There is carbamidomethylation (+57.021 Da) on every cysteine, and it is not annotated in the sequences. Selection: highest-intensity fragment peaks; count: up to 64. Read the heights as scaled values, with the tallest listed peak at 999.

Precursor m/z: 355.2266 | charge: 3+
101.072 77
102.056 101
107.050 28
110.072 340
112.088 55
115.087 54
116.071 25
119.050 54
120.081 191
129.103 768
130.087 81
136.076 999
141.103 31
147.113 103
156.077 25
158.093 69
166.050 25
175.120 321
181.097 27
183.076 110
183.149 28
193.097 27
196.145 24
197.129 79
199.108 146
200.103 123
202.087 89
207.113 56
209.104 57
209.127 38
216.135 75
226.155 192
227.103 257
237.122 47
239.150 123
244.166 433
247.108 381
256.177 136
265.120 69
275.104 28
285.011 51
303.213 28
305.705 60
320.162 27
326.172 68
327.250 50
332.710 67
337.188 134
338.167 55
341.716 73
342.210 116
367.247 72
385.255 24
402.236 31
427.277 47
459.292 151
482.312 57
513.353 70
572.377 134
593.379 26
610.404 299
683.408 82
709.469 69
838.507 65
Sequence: KPEVPLRPK, probability 99%
Chemical formula: C49H86N14O12 | Mass error: +2.8 ppm | Explained intensity: 36% | Bond coverage: 7 of 8 | Observed mass: 1062.658 Da
Ions assigned: {"102.056": "imm. E", "112.088": "imm. R-NH3", "129.103": "y1-H2O", "130.087": "y1-NH3", "147.113": "y1", "209.127": "b2-NH3", "226.155": "b2", "244.166": "y2", "305.705": "y5^2+", "326.172": "PEV internal", "332.710": "b6^2+", "337.188": "b3-H2O", "338.167": "b3-NH3", "367.247": "PLR internal", "513.353": "y4", "593.379": "y5-NH3", "610.404": "y5", "709.469": "y6", "838.507": "y7"}

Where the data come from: Species: Neurospora crassa. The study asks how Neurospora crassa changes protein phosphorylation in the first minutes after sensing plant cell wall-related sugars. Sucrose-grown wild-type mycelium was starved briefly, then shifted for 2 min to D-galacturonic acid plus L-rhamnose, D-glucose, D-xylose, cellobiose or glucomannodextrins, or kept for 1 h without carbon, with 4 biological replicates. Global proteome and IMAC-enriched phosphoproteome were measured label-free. The sample: strain: FGSC 2489; genotype: wild type; medium: Vogel's salts, pre-grown on 2% sucrose; treatment: D-xylose; dose: 2 mM; time: 2 minute. The sample was digested using trypsin. The instrument in this experiment was Q Exactive.